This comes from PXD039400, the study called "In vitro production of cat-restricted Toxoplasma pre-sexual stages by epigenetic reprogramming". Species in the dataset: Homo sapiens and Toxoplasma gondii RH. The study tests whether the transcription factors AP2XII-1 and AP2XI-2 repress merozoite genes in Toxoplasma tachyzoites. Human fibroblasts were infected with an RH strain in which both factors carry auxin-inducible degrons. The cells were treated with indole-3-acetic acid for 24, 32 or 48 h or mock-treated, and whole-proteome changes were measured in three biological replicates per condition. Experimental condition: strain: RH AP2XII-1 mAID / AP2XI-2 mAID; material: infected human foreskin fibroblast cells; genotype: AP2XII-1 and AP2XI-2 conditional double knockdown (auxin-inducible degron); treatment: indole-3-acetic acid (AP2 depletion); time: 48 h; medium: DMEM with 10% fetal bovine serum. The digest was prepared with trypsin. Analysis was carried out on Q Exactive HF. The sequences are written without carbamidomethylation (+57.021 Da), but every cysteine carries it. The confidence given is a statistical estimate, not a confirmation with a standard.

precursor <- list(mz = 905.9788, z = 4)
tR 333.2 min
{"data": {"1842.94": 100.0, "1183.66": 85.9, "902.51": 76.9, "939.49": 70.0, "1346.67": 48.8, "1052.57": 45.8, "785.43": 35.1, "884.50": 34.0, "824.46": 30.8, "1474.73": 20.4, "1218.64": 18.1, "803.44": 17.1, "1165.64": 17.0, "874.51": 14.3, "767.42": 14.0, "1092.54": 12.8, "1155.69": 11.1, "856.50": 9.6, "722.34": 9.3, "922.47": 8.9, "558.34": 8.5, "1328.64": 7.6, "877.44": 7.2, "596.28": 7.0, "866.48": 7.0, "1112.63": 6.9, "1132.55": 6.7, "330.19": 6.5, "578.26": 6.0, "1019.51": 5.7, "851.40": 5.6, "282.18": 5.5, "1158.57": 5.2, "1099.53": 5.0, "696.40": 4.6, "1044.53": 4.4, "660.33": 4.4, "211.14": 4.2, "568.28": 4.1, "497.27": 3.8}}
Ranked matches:
1. HPLPLASSVPLAPFSTYPSALQYMLN[Deamidated]GAVEHLAK (prob. 90%)
Formula: C168H258N40O47S; Explained intensity: 82%; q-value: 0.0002; Measured neutral mass: 3619.886 Da; Residues the ladder does not order: H1-L5, A6-S8, P10-L11, P13-Y17, P18-L21, Y23-M24, G27-A28, V29-K34
Identified fragments: 696.40 = y6 | 824.46 = y8 +GA | 939.49 = y9 +N[Deamidated] | 1052.57 = y10 +L | 1346.67 = y12 +YM | 1474.73 = y13 +Q | 1842.94 = y17 | 558.34 = b5 | 803.44 = b8 +ASS | 902.51 = b9 +V | 1112.63 = b11 +PL | 1183.66 = b12 +A | 922.47 = y9-NH3 | 330.19 = b3-H2O | 785.43 = b8-H2O | 884.50 = b9-H2O | 874.51 = a9 | 1155.69 = a12 | 211.14 = internal PL | 282.18 = internal PLA | 497.27 = internal PSALQ | 596.28 = internal PFSTY | 660.33 = internal PSALQY